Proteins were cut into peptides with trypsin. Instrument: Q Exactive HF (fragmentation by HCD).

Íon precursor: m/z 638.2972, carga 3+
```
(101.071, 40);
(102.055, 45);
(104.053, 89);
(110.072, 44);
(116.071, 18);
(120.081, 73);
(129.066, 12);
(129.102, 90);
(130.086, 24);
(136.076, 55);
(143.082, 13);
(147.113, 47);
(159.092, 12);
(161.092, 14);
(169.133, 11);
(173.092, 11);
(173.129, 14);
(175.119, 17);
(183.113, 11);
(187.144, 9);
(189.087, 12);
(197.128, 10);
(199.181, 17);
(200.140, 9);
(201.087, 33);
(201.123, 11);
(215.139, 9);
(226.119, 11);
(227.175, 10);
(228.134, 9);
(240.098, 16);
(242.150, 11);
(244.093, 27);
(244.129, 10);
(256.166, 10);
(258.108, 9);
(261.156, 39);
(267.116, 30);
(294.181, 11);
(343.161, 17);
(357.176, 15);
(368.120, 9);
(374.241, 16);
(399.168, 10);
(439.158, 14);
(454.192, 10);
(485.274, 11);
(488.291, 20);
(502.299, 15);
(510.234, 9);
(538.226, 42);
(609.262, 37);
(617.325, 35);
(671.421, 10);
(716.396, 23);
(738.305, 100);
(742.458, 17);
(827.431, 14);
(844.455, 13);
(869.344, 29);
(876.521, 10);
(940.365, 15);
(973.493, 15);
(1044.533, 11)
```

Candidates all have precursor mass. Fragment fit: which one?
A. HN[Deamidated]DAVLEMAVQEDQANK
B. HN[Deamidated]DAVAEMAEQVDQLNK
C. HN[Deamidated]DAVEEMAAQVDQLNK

Candidate B, HN[Deamidated]DAVAEMAEQVDQLNK.

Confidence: 98%
Fragment assignments:
| m/z | ion |
|---|---|
| 101.071 | immonium Q |
| 102.055 | immonium E |
| 104.053 | immonium M |
| 110.072 | immonium H |
| 129.102 | y1-H2O |
| 130.086 | y1-NH3 |
| 147.113 | y1 |
| 173.092 | internal-AE-CO |
| 200.140 | internal-QV-CO |
| 201.087 | internal-AE |
| 228.134 | internal-QV |
| 240.098 | internal-EQ-H2O |
| 242.150 | internal-QL |
| 244.093 | internal-DQ |
| 244.129 | y2-NH3 |
| 258.108 | internal-EQ |
| 261.156 | y2 |
| 343.161 | internal-QVD |
| 357.176 | internal-EQV |
| 368.120 | b3 |
| 374.241 | y3 |
| 439.158 | b4 |
| 485.274 | y4-NH3 |
| 502.299 | y4 |
| 510.234 | a5 |
| 538.226 | b5 |
| 609.262 | b6 |
| 617.325 | y5 |
| 716.396 | y6 |
| 738.305 | b7 |
| 827.431 | y7-NH3 |
| 844.455 | y7 |
| 869.344 | b8 |
| 973.493 | y8 |
| 1044.533 | y9 |